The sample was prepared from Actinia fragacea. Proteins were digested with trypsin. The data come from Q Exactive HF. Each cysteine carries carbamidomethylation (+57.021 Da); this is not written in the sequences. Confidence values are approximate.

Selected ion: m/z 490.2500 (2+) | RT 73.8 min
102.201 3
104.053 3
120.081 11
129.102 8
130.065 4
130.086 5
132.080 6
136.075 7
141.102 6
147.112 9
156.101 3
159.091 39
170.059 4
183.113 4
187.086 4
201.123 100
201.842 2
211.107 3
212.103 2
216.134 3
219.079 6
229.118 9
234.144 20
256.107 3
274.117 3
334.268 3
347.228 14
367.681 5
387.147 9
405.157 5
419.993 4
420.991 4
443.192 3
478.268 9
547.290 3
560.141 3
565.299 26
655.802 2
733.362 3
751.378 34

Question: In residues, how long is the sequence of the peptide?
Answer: 8 amino acid residues.

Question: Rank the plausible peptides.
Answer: {"DLWSMLSK": "very high, 99%"}

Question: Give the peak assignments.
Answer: [(147.112, "y1"), (234.144, "y2"), (347.228, "y3"), (478.268, "y4"), (565.299, "y5"), (751.378, "y6"), (229.118, "b2"), (129.102, "y1-H2O"), (130.086, "y1-NH3"), (216.134, "y2-H2O"), (547.290, "y5-H2O"), (733.362, "y6-H2O"), (367.681, "y6-NH3(2+)"), (211.107, "b2-H2O"), (201.123, "a2"), (219.079, "int(SM)"), (256.107, "int(WS-H2O)"), (274.117, "int(WS)"), (387.147, "int(WSM-H2O)"), (405.157, "int(WSM)"), (104.053, "imm(M)"), (159.091, "imm(W)")]

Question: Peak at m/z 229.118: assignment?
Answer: m/z 229.118 is labelled b2, which refers to the first 2 residues (DL), charge 1+.

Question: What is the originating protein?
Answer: Glutamyl aminopeptidase-like (LOC116299876, A0A6P8IDN8, Actinia tenebrosa), residues 561 to 568.

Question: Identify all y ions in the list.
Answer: y1, y2, y3, y4, y5 and y6.

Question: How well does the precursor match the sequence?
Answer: Since the calculated m/z is 490.2495, the error works out to +1.0 ppm.